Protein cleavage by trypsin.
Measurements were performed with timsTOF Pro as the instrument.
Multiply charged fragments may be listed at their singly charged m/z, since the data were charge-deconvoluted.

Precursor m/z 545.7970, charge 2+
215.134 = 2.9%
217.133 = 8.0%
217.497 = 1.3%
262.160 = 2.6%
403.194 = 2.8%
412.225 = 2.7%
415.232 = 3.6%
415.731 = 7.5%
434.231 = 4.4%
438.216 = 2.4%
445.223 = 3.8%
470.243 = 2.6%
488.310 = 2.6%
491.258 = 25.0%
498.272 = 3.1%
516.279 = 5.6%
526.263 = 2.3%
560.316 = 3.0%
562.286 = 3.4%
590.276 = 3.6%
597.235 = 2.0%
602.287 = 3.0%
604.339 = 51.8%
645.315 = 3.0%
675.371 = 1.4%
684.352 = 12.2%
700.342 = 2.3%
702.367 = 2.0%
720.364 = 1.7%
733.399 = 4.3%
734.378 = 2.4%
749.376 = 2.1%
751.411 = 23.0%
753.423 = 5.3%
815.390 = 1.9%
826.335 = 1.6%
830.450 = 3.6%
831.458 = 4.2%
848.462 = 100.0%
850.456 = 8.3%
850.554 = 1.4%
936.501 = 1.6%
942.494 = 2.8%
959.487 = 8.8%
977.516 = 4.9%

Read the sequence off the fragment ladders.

The 2+ precursor at m/z 545.7970 corresponds to a neutral mass of 1089.579 Da.

Here is the y series, read from the C-terminus and starting from water plus a proton (19.018):
y ion 434.231: +415.213 = a gap of unknown composition
y ion 491.258: +57.027 = G
y ion 604.339: +113.081 = L/I
y ion 751.411: +147.072 = F
y ion 848.462: +97.051 = P
y ion 977.516: +129.054 = E
End of the y ladder to MH+: 113.07 = L/I

So far the sequence reads LEPFLG{415.213}, with masses in place of the unread parts. L = Leu or Ile.

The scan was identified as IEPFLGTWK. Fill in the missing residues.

TWK weighs 415.222, for the gap of 415.213.
The peptide's calculated mass is 1089.586 Da.

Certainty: 99%
Annotation: 848.462 = y7+ | 604.339 = y5+ | 491.258 = y4+ | 751.411 = y6+ | 959.487 = y8-H2O+ | 415.731 = y7-H2O++ | 516.279 = internal PFLGT | 977.516 = y8+ | 434.231 = y3+ | 733.399 = y6-H2O+ | 415.232 = internal PFLG | 830.450 = y7-H2O+ | 215.134 = a2+ | 734.378 = y6-NH3+